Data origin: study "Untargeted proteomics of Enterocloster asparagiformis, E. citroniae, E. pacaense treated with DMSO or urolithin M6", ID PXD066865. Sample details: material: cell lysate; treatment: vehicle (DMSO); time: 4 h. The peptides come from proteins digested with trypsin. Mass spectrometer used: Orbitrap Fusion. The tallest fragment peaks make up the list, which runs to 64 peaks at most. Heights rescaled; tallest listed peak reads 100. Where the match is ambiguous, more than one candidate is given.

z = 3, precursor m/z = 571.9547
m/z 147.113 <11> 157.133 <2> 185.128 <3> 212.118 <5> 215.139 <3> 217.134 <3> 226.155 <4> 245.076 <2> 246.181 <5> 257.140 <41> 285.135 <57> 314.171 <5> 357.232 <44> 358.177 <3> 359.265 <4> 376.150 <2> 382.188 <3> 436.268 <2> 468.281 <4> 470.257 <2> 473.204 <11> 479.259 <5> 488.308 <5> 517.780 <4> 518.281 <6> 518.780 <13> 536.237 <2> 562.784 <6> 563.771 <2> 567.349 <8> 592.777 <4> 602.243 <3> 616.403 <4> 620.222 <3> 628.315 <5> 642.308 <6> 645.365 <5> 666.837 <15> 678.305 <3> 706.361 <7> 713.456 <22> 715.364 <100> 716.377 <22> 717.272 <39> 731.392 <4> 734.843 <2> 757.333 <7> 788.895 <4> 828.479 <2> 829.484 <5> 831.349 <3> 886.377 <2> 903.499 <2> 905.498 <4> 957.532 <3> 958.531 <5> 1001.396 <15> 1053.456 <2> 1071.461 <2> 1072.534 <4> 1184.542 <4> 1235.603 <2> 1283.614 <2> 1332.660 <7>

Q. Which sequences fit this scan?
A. HFPPYDEDPKELVK, 99%

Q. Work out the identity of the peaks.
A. 715.36 [y12++], 285.14 [b2+], 357.23 [y6++], 257.14 [a2+], 717.27 [int. PPYDED], 713.46 [y6+], 666.84 [y11++], 1001.40 [b8+], 147.11 [y1+], 473.20 [int. PPYD], 567.35 [int. PKELV], 1332.66 [y11+], 706.36 [y12-H2O++], 757.33 [b6+], 642.31 [b5+], 479.26 [y8++], 246.18 [y2+], 488.31 [y4+], 788.90 [y13++], 468.28 [int. PKEL], 359.27 [y3+], 226.16 [int. PK], 616.40 [y5+], 1072.53 [y9+], 382.19 [b3+], 358.18 [int. PPY], 957.53 [y8+], 620.22 [int. PYDED], 602.24 [int. PPYDE], 678.31 [b11++], 734.84 [b12++], 376.15 [int. PYD], 1235.60 [y10+], 886.38 [b7+], 245.08 [int. DE], 470.26 [y8-H2O++], 828.48 [y7+]

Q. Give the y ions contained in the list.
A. y1, y2, y3, y4, y5, y6, y7, y8, y9, y10, y11, y12 and y13.

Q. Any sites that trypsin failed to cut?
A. 1 found, after K10.